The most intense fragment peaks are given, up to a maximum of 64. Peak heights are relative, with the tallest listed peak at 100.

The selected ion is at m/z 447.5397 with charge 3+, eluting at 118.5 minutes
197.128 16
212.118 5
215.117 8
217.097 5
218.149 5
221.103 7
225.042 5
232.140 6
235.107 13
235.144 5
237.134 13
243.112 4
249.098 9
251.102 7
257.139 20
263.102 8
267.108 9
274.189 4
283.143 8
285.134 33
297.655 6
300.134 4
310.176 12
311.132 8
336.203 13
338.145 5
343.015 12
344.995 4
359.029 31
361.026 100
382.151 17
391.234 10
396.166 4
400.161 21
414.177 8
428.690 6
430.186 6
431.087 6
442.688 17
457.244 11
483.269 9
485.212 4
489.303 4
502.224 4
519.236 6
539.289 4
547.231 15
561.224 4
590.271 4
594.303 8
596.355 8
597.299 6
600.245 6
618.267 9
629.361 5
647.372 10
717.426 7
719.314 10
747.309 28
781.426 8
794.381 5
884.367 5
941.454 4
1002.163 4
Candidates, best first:
#1 HFDFAEHFYK 99%
Elemental formula: C66H81N15O16
Calculated mass: 1339.5986 Da
Bonds covered: 7 of 9
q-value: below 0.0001
Source protein: Proline iminopeptidase, putative (CT0177, Q8KFZ3)
Residues: 283-292
Protein's organism: Chlorobaculum tepidum
Residues the ladder does not order: H1-F2, Y9-K10
Peak labels: 257.139: a2; 285.134: b2; 297.655: y4^2; 310.176: y2; 338.145: AEH internal; 382.151: b3-18; 396.166: EHF-18 internal; 400.161: b3; 414.177: EHF internal; 442.688: b7^2; 457.244: y3; 485.212: FAEH internal; 519.236: a4; 547.231: b4; 590.271: a5; 594.303: y4; 618.267: b5; 719.314: a6; 747.309: b6; 794.381: y6; 884.367: b7; 941.454: y7

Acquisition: The sample was taken from Chlorobaculum tepidum TLS. Experimental condition: material: whole cell lysate; time: 20 hours post incubation. The proteins had been digested by trypsin. Frag. method: HCD.